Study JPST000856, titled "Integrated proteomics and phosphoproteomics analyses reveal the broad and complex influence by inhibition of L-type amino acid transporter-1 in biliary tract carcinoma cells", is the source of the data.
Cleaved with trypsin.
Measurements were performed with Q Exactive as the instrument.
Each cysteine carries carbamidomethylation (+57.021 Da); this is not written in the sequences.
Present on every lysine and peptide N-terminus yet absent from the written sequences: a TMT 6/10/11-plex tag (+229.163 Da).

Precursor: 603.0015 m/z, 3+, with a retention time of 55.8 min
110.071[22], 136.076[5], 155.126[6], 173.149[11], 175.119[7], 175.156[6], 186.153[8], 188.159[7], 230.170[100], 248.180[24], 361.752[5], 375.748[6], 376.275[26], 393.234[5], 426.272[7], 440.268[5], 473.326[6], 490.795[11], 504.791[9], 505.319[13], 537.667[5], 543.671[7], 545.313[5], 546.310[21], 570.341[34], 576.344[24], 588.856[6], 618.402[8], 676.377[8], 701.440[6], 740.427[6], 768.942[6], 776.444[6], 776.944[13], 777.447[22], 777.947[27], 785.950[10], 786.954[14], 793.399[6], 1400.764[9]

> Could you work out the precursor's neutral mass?
1805.983 Da, obtained as 3 × (m/z − 1.00728).

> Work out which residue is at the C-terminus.
K, that is, lysine.

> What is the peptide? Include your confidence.
YKEET[Phospho]IEK, 0.99

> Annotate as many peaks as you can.
230.170 whole tag, 570.341 precursor-H3PO4³⁺, 376.275 y1, 546.310 b5-H3PO4²⁺, 505.319 y2, 504.791 b4²⁺, 618.402 y3, 375.748 b2²⁺, 701.440 y4-H3PO4, 440.268 b3²⁺, 393.234 b1, 136.076 Y immonium

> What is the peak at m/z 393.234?
Identity of m/z 393.234: b1 - the first residue (Y), charge 1+.